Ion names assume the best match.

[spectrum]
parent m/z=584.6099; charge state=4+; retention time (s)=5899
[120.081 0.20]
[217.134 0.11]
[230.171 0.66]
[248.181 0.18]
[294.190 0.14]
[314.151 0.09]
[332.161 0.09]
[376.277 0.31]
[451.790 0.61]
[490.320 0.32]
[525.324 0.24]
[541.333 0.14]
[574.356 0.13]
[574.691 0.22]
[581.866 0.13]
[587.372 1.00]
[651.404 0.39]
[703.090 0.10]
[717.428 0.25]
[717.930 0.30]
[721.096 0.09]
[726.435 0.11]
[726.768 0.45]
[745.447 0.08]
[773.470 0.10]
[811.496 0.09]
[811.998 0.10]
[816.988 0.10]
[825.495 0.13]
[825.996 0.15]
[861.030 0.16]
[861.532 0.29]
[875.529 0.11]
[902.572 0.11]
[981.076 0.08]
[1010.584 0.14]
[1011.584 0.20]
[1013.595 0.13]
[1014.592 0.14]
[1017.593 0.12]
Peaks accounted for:
376.277,y1 +K[+229.1629]
490.320,y2 +N
587.372,y3 +P
294.190,y3 2+
773.470,y5 +SV
1017.593,y7 +PF
717.428,y10 2+ +FLR
902.572,b4
451.790,b4 2+
525.324,b5 2+ +F
581.866,b6 2+ +L
825.495,b10 2+
651.404,b7-NH3 2+
816.988,b10-NH3 2+
314.151,internal PFS-H2O
332.161,internal PFS
120.081,F immonium
230.171,cleaved tag
717.930,y10 2+ isotope
825.996,b10 2+ isotope
Putative peptide: [+229.1629]-SK[+229.1629]LDFLRPFSVPNK[+229.1629]
How sure: 0.99
Mods: a TMT 6/10/11-plex tag on the N-terminus, a TMT 6/10/11-plex tag on K2 and a TMT 6/10/11-plex tag on K14; Molecular formula: C101[13C]12H182N23[15N]3O26; Calculated monoisotopic mass: 2334.4032 Da; Precursor error: +3.1 ppm; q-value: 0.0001; Protein match: Proteasome subunit beta type-7 (Psmb7, P70195); Organism: Mus musculus; Neutral mass: 2334.410 Da

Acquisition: The sample originates from Mus musculus. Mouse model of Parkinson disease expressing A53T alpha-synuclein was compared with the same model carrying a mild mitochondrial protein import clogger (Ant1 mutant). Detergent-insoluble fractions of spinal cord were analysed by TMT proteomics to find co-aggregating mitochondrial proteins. The sample: material: spinal cord, Triton X-100 insoluble fraction; extract: 0.5% Triton X-100 insoluble fraction. The digestion used trypsin. Instrument of acquisition: Orbitrap Fusion Lumos.